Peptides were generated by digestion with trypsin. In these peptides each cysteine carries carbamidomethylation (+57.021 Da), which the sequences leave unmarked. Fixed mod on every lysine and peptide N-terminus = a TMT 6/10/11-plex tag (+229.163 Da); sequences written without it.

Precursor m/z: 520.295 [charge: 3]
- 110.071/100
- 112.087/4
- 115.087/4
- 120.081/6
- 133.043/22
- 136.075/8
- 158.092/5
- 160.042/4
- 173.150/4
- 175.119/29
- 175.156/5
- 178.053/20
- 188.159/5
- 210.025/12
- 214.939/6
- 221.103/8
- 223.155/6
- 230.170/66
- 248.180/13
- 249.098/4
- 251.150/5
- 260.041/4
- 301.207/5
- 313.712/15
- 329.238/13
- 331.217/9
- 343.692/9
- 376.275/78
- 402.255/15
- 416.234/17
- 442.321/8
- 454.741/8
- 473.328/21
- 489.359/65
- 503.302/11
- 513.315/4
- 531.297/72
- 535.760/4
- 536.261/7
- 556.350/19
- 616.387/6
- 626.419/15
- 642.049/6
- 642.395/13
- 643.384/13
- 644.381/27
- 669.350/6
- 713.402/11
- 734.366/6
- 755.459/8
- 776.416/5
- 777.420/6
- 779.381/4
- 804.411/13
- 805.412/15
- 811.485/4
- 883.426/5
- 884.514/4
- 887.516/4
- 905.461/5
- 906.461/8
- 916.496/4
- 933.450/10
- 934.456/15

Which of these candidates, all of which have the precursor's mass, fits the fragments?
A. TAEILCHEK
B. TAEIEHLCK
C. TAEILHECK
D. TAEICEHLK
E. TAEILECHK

D (TAEICEHLK).

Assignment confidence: 0.99
Fragment annotation: y1 = 376.275, y2 = 489.359, y3 = 626.419, y3²⁺ = 313.712, y4 = 755.459, b1 = 331.217, b2 = 402.255, b3 = 531.297, b4 = 644.381, b5 = 804.411, b6 = 933.450, b7²⁺ = 535.760, a3 = 503.302, a4 = 616.387, a5 = 776.416, a6 = 905.461, int(HL-CO) = 223.155, int(HL) = 251.150, imm(H) = 110.071, imm(C(cam)) = 133.043, intact tag = 230.170